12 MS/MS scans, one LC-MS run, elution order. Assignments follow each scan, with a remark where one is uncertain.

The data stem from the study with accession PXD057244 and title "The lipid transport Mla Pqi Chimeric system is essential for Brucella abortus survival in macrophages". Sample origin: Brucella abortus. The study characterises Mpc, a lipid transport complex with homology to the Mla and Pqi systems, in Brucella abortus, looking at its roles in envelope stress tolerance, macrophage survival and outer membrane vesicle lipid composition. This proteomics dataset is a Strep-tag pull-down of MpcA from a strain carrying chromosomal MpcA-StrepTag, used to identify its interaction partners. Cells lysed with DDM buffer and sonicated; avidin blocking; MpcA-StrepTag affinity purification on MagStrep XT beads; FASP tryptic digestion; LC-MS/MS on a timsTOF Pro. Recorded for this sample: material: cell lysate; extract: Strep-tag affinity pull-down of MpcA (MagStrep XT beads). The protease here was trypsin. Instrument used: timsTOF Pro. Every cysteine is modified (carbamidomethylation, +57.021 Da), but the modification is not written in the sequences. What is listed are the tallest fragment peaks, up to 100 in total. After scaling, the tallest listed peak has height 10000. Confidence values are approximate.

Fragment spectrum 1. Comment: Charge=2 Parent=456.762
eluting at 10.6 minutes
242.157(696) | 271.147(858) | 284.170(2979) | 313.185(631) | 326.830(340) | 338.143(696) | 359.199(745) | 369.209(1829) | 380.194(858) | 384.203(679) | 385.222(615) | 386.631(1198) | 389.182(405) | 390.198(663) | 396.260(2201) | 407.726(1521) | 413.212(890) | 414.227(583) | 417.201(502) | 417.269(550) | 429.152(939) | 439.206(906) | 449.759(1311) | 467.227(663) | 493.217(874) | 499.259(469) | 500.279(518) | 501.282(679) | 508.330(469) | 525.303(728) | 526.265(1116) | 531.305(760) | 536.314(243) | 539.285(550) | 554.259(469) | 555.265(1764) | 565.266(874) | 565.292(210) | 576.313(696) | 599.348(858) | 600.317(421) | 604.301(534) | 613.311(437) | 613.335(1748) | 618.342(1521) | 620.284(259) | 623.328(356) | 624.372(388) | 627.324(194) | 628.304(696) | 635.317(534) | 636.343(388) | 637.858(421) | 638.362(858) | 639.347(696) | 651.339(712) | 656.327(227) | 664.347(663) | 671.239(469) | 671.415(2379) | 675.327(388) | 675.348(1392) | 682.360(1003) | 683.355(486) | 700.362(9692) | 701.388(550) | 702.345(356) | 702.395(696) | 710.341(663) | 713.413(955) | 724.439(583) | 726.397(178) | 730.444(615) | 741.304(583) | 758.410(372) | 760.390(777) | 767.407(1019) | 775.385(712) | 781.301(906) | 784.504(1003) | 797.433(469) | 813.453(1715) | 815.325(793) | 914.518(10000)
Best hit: not identified
Precursor neutral mass: 911.509 Da

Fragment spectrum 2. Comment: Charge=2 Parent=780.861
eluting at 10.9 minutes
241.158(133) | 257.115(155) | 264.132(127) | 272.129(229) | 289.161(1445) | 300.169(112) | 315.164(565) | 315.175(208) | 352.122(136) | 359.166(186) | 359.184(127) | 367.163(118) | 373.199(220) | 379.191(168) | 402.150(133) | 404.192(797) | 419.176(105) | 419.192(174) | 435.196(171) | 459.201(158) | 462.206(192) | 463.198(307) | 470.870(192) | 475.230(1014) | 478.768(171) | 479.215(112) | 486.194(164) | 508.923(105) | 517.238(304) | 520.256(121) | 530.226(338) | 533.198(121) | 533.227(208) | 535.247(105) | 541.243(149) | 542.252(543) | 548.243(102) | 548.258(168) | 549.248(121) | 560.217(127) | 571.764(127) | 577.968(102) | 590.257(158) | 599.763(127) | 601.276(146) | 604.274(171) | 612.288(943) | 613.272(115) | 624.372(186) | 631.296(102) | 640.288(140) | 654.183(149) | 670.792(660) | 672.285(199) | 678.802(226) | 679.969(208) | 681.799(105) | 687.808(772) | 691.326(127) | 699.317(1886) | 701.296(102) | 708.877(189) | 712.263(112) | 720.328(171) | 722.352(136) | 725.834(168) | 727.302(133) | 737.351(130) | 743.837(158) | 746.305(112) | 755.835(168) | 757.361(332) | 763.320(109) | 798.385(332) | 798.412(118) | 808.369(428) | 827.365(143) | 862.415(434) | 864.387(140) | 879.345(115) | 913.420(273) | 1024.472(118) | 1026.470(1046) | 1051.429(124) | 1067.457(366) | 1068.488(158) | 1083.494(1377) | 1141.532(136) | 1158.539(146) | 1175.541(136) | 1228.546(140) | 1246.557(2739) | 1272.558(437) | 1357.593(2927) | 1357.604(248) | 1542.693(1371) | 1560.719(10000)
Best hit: unassigned
Precursor neutral mass: 1559.707 Da

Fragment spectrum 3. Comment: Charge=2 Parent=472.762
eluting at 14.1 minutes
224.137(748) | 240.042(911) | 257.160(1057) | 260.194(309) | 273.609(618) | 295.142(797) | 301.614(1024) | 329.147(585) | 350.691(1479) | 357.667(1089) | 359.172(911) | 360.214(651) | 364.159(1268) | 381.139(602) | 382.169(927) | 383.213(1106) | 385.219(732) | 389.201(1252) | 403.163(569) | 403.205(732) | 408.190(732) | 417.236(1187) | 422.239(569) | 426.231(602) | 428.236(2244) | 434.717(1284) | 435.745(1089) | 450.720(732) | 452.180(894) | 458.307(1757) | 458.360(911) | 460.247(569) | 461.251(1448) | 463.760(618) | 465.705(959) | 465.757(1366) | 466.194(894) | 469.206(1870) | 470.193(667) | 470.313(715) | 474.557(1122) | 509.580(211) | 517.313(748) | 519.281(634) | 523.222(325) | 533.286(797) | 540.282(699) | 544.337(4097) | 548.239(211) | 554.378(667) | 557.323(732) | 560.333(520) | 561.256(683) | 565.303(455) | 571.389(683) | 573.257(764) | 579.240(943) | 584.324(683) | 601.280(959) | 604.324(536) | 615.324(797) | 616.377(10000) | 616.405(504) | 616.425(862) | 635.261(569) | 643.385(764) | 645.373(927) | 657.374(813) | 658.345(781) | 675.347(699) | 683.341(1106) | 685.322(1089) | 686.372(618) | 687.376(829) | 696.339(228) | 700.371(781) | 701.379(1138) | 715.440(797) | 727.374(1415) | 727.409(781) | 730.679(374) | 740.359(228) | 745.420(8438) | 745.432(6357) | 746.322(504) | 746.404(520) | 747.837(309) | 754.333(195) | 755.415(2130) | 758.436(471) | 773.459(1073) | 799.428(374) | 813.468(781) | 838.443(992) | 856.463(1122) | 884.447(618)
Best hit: no reliable match
Precursor neutral mass: 943.509 Da

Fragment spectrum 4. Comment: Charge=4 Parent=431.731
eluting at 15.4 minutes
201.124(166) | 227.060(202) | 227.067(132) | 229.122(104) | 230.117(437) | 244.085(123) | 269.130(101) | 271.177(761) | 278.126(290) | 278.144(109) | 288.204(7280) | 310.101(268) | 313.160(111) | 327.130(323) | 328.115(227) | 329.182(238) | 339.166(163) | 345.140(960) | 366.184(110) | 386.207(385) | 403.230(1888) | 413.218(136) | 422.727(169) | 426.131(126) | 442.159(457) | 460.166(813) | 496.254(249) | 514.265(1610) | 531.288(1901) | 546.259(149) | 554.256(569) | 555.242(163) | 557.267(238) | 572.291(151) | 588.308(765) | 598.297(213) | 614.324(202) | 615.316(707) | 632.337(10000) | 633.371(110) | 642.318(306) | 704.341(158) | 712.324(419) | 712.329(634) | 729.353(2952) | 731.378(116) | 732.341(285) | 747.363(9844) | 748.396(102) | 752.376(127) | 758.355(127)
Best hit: no reliable match
Precursor neutral mass: 1722.895 Da

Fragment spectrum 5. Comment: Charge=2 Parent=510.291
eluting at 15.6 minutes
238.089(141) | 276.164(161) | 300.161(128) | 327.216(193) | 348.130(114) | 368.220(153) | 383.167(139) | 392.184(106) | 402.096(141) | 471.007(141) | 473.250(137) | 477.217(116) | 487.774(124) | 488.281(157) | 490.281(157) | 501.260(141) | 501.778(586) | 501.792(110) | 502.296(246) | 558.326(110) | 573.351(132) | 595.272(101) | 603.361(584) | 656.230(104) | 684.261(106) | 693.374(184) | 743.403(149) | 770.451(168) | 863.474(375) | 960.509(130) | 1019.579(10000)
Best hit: unknown
Precursor neutral mass: 1018.567 Da

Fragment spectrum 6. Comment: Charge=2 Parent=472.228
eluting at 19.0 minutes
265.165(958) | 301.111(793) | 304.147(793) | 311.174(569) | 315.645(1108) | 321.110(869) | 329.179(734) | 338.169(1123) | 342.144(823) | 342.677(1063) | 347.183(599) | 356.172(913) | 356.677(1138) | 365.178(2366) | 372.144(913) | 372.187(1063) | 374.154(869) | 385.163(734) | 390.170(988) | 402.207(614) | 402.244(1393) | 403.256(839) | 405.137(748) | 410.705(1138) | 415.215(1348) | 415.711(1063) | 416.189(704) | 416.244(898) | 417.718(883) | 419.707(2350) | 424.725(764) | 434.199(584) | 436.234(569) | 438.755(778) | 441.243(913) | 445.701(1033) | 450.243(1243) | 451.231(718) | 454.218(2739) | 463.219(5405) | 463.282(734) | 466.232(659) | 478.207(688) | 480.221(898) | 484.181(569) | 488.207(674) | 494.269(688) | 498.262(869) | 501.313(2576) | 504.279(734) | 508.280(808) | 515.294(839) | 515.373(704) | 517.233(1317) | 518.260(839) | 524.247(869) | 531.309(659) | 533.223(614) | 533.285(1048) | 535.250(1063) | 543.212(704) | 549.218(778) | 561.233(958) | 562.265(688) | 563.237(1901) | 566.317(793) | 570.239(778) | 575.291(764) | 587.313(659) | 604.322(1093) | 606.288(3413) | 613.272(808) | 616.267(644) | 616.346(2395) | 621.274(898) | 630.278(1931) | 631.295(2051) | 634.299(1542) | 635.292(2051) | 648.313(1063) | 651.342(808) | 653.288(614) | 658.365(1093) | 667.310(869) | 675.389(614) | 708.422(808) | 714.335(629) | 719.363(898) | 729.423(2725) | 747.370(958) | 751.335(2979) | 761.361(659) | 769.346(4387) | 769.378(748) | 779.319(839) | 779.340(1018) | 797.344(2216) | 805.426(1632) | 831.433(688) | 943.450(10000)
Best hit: not identified
Precursor neutral mass: 942.441 Da

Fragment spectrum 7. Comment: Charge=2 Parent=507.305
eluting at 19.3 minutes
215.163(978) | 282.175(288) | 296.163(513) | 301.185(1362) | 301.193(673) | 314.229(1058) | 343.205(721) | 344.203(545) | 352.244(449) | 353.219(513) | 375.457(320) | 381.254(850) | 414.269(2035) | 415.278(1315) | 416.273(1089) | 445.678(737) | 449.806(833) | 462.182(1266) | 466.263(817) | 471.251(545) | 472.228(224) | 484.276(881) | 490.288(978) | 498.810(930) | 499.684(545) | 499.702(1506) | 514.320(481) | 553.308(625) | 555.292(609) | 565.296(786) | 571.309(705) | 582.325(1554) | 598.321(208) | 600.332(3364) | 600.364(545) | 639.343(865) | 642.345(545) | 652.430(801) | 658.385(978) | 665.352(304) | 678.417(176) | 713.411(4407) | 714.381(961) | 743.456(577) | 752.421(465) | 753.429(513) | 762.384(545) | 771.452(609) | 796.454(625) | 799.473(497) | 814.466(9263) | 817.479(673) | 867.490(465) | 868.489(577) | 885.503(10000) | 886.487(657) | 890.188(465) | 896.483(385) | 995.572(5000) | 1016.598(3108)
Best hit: no peptide assigned
Precursor neutral mass: 1012.595 Da

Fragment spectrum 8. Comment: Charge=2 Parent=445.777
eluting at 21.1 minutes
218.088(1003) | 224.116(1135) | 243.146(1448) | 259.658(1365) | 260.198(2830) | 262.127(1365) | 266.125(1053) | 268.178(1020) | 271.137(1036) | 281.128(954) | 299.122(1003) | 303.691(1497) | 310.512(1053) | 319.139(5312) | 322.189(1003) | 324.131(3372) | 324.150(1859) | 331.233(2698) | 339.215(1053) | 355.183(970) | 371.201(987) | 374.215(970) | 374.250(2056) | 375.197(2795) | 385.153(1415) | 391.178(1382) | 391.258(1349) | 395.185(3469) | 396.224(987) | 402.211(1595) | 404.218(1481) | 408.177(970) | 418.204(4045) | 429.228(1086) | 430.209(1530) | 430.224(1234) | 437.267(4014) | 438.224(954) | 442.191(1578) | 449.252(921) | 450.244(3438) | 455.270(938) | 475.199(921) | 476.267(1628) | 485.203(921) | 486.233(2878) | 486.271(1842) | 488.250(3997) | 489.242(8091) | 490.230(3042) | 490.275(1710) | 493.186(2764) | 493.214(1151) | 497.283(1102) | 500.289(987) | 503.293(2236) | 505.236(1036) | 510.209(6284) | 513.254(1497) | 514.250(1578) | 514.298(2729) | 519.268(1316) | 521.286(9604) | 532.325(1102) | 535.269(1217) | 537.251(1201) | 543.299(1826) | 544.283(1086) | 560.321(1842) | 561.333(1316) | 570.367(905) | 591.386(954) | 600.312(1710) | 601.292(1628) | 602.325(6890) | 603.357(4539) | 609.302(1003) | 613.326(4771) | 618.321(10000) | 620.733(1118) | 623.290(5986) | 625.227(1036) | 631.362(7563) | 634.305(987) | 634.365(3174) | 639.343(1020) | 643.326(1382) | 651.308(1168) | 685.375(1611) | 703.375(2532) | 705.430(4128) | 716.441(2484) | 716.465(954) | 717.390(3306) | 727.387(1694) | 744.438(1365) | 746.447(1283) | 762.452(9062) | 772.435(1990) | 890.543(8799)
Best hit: KGNFIALK, 85%; else none of these, 15%
Molecular formula: C42H71N11O10 | Theoretical neutral mass: 889.5385 Da | From protein: UDP-N-acetylmuramoyl-L-alanyl-D-glutamate--2,6-diaminopimelate ligase (murE, Q57C73) | Precursor neutral mass: 889.539 Da
Ions assigned: y2 = 260.20, y3 = 331.23, b4-H2O = 429.23, b4-NH3 = 430.21, prec-NH3++ = 437.27, a5 = 532.33, b5-NH3 = 543.30, b5 = 560.32, y5 = 591.39, b6 = 631.36, y6 = 705.43, a7 = 716.44, b7 = 744.44, y7 = 762.45, prec = 890.54
Likely co-fragmented peptide: ALHQALTIANER (3+, m/z 446.25): b3 = 322.19, y3 = 418.20, b4 = 450.24, y4 = 489.24, b5 = 521.29, y5 = 602.33, b6 = 634.37, y6 = 703.38

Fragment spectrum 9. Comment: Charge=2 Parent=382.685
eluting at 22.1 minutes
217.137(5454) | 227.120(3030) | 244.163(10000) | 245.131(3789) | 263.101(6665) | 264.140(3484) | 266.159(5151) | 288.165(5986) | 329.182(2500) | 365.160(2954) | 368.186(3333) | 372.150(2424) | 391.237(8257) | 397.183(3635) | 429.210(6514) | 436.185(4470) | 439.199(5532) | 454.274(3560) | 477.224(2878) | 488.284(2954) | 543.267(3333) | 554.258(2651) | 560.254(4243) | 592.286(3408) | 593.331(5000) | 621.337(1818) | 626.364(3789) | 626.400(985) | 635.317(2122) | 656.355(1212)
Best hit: unknown
Precursor neutral mass: 763.355 Da

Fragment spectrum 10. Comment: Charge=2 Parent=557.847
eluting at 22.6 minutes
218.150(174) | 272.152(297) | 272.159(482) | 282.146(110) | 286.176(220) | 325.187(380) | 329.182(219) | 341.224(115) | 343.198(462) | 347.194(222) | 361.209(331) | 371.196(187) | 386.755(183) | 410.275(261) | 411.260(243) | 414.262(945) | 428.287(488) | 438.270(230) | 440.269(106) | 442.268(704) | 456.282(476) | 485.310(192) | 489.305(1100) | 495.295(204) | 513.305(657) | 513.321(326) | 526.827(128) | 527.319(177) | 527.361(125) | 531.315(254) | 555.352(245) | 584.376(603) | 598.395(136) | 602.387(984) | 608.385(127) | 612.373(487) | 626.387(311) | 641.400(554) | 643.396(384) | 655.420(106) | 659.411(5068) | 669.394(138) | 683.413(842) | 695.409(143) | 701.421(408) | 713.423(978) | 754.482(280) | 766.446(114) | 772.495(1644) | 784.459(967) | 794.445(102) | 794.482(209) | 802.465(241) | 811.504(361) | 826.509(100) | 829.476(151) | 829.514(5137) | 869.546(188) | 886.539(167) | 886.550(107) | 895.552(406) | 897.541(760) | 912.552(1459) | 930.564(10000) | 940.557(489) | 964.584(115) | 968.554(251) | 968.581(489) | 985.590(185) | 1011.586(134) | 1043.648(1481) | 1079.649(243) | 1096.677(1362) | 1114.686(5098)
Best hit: no peptide assigned
Precursor neutral mass: 1113.679 Da

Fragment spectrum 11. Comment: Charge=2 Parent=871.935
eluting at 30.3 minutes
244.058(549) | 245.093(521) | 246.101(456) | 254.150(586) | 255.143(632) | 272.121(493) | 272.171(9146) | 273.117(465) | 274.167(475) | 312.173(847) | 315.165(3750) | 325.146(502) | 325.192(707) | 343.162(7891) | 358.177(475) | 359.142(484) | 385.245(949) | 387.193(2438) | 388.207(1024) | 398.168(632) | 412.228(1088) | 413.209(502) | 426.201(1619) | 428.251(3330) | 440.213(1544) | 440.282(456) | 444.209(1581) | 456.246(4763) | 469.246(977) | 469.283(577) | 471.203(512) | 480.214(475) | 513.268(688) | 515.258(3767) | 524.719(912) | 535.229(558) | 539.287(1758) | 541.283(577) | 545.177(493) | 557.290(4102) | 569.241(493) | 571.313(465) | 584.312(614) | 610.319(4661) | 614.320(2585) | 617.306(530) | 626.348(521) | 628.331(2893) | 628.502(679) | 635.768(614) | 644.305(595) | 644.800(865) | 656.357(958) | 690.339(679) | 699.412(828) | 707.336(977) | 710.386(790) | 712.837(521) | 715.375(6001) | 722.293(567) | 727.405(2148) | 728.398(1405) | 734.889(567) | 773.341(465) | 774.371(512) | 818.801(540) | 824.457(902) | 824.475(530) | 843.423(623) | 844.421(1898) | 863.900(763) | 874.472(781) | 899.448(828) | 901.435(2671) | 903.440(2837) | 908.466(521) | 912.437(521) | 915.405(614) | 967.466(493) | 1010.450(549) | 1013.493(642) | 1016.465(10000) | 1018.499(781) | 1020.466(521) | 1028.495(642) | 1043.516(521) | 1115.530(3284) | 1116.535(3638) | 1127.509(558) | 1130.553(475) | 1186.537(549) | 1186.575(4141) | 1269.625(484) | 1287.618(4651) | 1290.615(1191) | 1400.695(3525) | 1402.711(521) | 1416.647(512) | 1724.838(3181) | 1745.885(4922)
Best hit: unassigned
Precursor neutral mass: 1741.855 Da

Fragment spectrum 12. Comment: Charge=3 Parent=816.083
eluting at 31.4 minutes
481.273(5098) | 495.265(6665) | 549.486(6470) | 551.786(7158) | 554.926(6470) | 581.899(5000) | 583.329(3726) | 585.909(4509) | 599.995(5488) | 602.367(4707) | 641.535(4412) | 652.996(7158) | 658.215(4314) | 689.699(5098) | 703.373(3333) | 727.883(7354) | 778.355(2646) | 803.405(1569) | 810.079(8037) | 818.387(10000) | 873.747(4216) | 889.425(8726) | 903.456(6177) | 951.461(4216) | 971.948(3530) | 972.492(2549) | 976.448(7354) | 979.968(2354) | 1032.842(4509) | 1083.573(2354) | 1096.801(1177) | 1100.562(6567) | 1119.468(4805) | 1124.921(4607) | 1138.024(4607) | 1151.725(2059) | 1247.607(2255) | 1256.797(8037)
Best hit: not identified
Precursor neutral mass: 2445.227 Da